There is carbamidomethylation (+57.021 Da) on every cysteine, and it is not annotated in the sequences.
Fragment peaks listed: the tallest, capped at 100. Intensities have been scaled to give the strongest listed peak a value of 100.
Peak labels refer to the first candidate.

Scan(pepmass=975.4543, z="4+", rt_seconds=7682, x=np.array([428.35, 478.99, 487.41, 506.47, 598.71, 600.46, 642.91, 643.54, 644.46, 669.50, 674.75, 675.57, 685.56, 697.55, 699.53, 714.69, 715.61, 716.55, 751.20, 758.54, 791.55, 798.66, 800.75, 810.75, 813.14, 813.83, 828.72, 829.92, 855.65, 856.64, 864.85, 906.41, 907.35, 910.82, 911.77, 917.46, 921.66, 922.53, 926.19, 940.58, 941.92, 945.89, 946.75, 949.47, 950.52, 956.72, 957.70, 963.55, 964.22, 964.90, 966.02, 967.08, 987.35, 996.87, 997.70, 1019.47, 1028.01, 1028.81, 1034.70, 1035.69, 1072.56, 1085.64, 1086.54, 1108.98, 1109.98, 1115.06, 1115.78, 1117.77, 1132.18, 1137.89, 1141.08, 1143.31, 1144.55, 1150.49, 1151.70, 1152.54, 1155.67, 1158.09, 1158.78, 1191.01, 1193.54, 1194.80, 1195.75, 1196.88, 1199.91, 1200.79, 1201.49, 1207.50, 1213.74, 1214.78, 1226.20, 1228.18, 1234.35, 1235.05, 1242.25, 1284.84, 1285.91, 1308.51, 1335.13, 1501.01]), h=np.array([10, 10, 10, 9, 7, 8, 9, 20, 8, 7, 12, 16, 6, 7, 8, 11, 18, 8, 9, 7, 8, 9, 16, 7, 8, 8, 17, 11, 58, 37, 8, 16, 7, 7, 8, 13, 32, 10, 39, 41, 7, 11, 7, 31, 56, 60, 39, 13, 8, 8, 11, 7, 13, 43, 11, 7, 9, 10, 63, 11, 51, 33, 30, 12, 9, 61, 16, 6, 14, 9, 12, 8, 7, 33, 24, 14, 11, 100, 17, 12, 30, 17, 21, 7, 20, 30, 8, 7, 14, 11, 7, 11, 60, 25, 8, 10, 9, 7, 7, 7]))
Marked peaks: b4 at 428.35, y8++ at 478.99, y4 at 506.47, y5 at 643.54, y5 isotope at 644.46, b6 at 685.56, y13++ at 751.20, y6 at 758.54, b7 at 798.66, y14++ at 800.75, b16++ at 813.14, y7 at 855.65, y7 isotope at 856.64, b18++ at 906.41, b8 at 911.77, y26+++ at 949.47, y8 at 956.72, y8 isotope at 957.70, b19++ at 963.55, y17++ at 987.35, y28+++ at 996.87, b20++ at 1028.01, y9 at 1085.64, y20++ at 1137.89, b22++ at 1150.49, b33+++ at 1155.67, y10-H2O at 1195.75, y10-H2O isotope at 1196.88, b23++ at 1199.91, y10 at 1213.74, y10 isotope at 1214.78, y34+++ or b24-H2O++ at 1234.35, y11 at 1284.84, y11 isotope at 1285.91, y13 at 1501.01
Interpretation: TPTQEQLLAAAMAAARGEDEDEVSEAQETPDHAIFR picked at isotope +1 [0.30]; or TPTQ[Deamidated]EQLLAAAMAAARGEDEDEVSEAQETPDHAIFR [0.15]; or TPTQEQ[Deamidated]LLAAAMAAARGEDEDEVSEAQETPDHAIFR [0.10]; or TPTQEQLLAAAMAAARGEDEDEVSEAQ[Deamidated]ETPDHAIFR [0.10]; or another sequence or form [0.35]
Measured neutral mass: 3897.788 Da (M+1 peak)

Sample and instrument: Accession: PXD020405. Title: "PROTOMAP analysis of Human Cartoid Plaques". The biological material was derived from Homo sapiens. Recorded for this sample: material: carotid atherosclerotic plaque tissue; clinical group: carotid atherosclerosis; method: SDS-PAGE in-gel tryptic digest, label-free LC-MS/MS; fraction: gel band 2. Proteolytic enzyme: trypsin. Ion dissociation was performed by CID. Fragment tolerance: 0.5 m/z.